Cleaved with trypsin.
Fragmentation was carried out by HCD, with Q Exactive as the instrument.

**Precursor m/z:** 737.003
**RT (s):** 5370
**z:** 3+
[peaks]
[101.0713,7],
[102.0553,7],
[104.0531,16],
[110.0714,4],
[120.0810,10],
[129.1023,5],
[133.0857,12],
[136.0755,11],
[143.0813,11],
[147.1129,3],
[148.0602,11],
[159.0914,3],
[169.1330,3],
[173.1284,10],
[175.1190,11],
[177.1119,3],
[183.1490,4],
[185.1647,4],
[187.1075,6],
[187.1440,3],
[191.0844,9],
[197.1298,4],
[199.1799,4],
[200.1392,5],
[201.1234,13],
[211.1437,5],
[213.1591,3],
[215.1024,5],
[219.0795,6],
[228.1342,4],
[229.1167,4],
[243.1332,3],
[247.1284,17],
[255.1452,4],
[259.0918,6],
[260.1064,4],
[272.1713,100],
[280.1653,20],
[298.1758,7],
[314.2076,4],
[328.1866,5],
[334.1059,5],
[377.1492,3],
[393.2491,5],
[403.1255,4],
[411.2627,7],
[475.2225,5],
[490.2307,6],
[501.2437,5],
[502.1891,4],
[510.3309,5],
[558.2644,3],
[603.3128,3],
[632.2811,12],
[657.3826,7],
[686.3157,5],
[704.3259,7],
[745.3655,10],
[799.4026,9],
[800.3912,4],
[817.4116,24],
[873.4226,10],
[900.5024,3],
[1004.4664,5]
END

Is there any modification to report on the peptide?
No, none.

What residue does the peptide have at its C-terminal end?
That is arginine (R).

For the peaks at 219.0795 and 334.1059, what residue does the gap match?
They sit 115.0264 apart, and that matches aspartate (D) (residue mass 115.0269).

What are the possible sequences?
1) SMDSVQSIEEVMQLMNDPR | 0.99

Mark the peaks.
m/z 272.1713: y2
m/z 104.0531: imm M
m/z 632.2811: y5
m/z 175.1190: y1
m/z 745.3655: y6
m/z 873.4226: y7
m/z 191.0844: a2
m/z 101.0713: imm Q
m/z 102.0553: imm E
m/z 219.0795: b2
m/z 1004.4664: y8
m/z 501.2437: y4
m/z 334.1059: b3
m/z 403.1255: b4-H2O
m/z 255.1452: y2-NH3